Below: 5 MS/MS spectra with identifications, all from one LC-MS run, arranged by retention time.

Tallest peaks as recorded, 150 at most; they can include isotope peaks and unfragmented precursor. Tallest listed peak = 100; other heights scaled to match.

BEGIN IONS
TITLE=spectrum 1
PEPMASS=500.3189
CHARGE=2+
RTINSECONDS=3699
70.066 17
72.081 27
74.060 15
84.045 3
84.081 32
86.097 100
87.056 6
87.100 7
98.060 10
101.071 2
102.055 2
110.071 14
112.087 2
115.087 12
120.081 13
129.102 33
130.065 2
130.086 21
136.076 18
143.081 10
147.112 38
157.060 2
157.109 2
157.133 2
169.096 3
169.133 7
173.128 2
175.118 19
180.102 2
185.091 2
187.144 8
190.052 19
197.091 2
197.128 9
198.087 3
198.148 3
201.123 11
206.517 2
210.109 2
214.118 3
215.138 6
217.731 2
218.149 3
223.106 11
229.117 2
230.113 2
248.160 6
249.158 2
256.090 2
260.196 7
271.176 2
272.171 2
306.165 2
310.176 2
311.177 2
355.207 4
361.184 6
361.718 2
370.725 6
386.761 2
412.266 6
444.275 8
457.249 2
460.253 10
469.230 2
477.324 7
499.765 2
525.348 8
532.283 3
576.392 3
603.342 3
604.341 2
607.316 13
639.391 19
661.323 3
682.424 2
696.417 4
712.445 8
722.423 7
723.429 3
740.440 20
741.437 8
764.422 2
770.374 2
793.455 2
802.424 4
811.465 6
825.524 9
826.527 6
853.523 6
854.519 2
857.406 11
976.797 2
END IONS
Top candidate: RLAALNTLK
Match confidence: very high
PTMs: none | Cleavages seen: 5 of 8 | Species: Saccharomyces cerevisiae
Ions assigned:
147.112 → y1
260.196 → y2
412.266 → b4
525.348 → b5
639.391 → b6
740.440 → b7
370.725 → b7++
853.523 → b8
129.102 → y1-H2O
130.086 → y1-NH3
825.524 → y8-H2O
722.423 → b7-H2O
361.718 → b7-H2O++
712.445 → a7
74.060 → imm(T)
84.081 → imm(K-NH3)
86.097 → imm(L/I)
87.056 → imm(N)
112.087 → imm(R-NH3)
87.100 → imm(L/I) iso1
723.429 → b7-H2O iso1
741.437 → b7 iso1
826.527 → y8-H2O iso1
854.519 → b8 iso1

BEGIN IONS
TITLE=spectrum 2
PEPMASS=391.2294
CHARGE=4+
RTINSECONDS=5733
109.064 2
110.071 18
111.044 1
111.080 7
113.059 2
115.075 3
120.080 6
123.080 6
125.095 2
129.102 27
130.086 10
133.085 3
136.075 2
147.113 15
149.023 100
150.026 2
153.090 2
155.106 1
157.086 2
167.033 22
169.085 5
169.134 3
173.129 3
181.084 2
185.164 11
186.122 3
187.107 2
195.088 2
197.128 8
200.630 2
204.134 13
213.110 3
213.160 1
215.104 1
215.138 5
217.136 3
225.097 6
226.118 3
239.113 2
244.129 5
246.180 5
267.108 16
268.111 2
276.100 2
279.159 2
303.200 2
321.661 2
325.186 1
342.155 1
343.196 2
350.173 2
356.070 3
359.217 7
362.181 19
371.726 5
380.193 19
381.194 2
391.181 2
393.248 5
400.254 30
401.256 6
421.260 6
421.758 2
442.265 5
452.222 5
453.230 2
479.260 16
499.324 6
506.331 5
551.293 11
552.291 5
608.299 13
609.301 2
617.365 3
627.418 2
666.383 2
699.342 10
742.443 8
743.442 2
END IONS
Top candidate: HELVEIVDKVPVGK
Match confidence: very high
PTMs: none | Cleavages seen: 12 of 13 | Species: Saccharomyces cerevisiae
Ions assigned:
147.113 → y1
204.134 → y2
303.200 → y3
400.254 → y4
200.630 → y4++
499.324 → y5
627.418 → y6
742.443 → y7
371.726 → y7++
421.260 → y8++
267.108 → b2
380.193 → b3
479.260 → b4
608.299 → b5
129.102 → y1-H2O
130.086 → y1-NH3
186.122 → y2-H2O
187.107 → y2-NH3
362.181 → b3-H2O
239.113 → a2
343.196 → int VDK
442.265 → int VDKV
110.071 → imm(H)
268.111 → b2 iso1
381.194 → b3 iso1
401.256 → y4 iso1
421.758 → y8++ iso1
609.301 → b5 iso1
743.442 → y7 iso1

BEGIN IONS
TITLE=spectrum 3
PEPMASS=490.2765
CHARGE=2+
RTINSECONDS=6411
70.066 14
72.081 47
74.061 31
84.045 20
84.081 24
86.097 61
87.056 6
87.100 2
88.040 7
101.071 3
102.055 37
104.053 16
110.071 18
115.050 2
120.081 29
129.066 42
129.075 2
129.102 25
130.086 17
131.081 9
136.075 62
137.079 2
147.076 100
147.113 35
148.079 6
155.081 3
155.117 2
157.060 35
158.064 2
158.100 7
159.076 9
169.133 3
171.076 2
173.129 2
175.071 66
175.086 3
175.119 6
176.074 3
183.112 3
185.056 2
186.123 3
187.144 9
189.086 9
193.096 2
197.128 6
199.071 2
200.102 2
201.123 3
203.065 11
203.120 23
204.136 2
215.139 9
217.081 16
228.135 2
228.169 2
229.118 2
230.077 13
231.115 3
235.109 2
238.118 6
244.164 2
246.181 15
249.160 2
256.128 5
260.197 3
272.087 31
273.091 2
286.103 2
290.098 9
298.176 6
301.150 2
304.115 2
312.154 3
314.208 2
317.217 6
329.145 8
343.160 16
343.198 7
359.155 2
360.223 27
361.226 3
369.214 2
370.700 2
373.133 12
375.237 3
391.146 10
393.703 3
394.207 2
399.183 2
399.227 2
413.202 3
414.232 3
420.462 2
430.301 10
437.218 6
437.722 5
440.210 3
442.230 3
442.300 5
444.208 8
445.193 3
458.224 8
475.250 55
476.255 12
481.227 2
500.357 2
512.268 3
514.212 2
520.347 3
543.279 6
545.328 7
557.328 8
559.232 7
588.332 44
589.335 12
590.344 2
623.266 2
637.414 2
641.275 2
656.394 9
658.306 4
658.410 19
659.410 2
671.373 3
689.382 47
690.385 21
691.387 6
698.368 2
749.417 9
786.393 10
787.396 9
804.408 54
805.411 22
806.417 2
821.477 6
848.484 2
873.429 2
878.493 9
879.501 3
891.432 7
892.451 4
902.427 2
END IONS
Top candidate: TGYLDLGIK
Match confidence: very high
PTMs: none | Cleavages seen: 8 of 8 | Species: Saccharomyces cerevisiae
Ions assigned:
147.113 → y1
260.197 → y2
317.217 → y3
430.301 → y4
545.328 → y5
658.410 → y6
821.477 → y7
878.493 → y8
159.076 → b2
129.102 → y1-H2O
130.086 → y1-NH3
74.061 → a1
131.081 → a2
84.081 → imm(K-NH3)
86.097 → imm(L/I)
88.040 → imm(D)
136.075 → imm(Y)
87.100 → imm(L/I) iso1
137.079 → imm(Y) iso1
659.410 → y6 iso1
879.501 → y8 iso1

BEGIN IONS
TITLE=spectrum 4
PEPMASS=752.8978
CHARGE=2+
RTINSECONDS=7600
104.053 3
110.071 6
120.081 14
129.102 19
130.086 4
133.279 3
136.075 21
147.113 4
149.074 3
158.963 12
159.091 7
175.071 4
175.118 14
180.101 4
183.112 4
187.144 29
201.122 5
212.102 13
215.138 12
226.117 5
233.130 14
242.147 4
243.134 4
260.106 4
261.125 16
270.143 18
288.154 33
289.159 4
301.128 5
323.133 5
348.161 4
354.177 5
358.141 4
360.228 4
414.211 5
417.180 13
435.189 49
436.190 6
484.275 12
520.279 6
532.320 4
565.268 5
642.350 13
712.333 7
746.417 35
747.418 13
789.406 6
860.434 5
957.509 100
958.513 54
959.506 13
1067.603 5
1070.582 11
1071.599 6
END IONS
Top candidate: SSLM[Oxidation]IPNPQQFVK
Match confidence: very high
PTMs: oxidation on M4 | Cleavages seen: 6 of 12 | Species: Saccharomyces cerevisiae
Ions assigned:
147.113 → y1
746.417 → y6
957.509 → y8
175.071 → b2
288.154 → b3
435.189 → b4
129.102 → y1-H2O
130.086 → y1-NH3
270.143 → b3-H2O
417.180 → b4-H2O
484.275 → b5-CH4SO
183.112 → int SL-H2O
201.122 → int SL
212.102 → int PN
226.117 → int PQ
233.130 → int LM[Oxidation]-CO
261.125 → int LM[Oxidation]
354.177 → int PQQ
565.268 → int PNPQQ
712.333 → int PNPQQF
104.053 → imm(M)
120.081 → imm(F)
289.159 → b3 iso1
436.190 → b4 iso1
747.418 → y6 iso1
958.513 → y8 iso1

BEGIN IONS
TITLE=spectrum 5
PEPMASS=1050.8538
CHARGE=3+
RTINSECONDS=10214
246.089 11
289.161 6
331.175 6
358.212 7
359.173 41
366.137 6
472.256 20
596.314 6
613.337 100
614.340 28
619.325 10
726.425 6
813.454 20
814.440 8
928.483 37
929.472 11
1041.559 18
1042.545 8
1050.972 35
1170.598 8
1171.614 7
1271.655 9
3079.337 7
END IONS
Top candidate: NMLIFPLFISDNPDDFTEIDSLPNINR
Match confidence: high
PTMs: none | Cleavages seen: 12 of 26 | Species: Saccharomyces cerevisiae
Ions assigned:
289.161 → y2
613.337 → y5
726.425 → y6
813.454 → y7
928.483 → y8
1041.559 → y9
1170.598 → y10
1271.655 → y11
246.089 → b2
359.173 → b3
472.256 → b4
619.325 → b5
596.314 → y5-NH3
331.175 → a3
358.212 → int MLI
614.340 → y5 iso1

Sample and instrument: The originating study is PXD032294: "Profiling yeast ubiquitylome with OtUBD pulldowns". This sample is of Saccharomyces cerevisiae origin. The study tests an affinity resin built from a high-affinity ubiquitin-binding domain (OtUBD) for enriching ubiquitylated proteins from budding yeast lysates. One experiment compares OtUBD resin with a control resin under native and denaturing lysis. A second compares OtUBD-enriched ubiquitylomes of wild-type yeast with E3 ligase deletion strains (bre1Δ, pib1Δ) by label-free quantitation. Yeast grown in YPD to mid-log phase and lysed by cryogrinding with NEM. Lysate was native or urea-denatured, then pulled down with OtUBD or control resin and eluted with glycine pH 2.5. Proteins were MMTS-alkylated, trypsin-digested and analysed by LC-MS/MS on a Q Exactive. The sample: material: whole cell lysate, affinity pulldown eluate; medium: YPD; time: mid-exponential phase. The digesting enzyme was trypsin. What were the spectra measured on? Q Exactive.